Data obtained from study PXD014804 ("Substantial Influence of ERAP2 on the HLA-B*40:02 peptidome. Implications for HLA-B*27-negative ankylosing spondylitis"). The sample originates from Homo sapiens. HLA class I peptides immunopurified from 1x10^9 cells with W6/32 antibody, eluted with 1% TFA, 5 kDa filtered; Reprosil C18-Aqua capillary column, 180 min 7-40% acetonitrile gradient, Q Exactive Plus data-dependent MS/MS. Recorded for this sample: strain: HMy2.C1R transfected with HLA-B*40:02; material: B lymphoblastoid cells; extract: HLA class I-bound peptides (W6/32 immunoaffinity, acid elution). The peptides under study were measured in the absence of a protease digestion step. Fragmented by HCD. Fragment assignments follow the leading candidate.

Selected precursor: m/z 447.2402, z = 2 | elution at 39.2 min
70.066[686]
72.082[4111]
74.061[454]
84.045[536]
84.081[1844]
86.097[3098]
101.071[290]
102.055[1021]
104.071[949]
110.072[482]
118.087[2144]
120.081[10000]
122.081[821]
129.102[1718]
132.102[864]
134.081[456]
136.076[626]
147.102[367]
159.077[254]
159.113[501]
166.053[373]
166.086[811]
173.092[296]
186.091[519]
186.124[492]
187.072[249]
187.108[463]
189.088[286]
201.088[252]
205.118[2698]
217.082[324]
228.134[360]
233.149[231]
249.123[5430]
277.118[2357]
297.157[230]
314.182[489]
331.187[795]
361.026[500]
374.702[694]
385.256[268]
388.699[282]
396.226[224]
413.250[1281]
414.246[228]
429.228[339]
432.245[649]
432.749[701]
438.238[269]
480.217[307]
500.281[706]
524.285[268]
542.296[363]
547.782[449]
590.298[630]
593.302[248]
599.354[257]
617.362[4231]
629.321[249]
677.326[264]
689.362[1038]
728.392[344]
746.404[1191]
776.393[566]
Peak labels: 72.082: Imm-V, 84.045: Imm-E-H2O, 84.081: Imm-K-NH3, 101.071: Imm-Q, 102.055: Imm-E, 118.087: y1, 120.081: Imm-F, 159.077: internal EG-CO, 186.124: internal GK, 187.072: internal EG, 187.108: y2-H2O, 205.118: y2, 228.134: internal QV, 249.123: a2, 277.118: b2, 314.182: internal GKQ, 388.699: b7^2, 413.250: internal GKQV, 432.245: y4, 438.238: precursor-H2O^2, 590.298: b5, 599.354: y6-H2O, 617.362: y6, 689.362: b6, 728.392: y7-H2O, 746.404: y7, 776.393: b7
Peptide candidates:
* FEGKQVSV	near certain
Formula: C40H64N10O13 | Theoretical neutral mass: 892.4654 Da | Error: +0.5 ppm | Share of listed intensity explained: 67% | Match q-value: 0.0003 | Source protein: IQ motif and SEC7 domain-containing protein 1 (IQSEC1, Q6DN90) | Residues: 192-199 | Order not fixed by the main ion series: G3-K4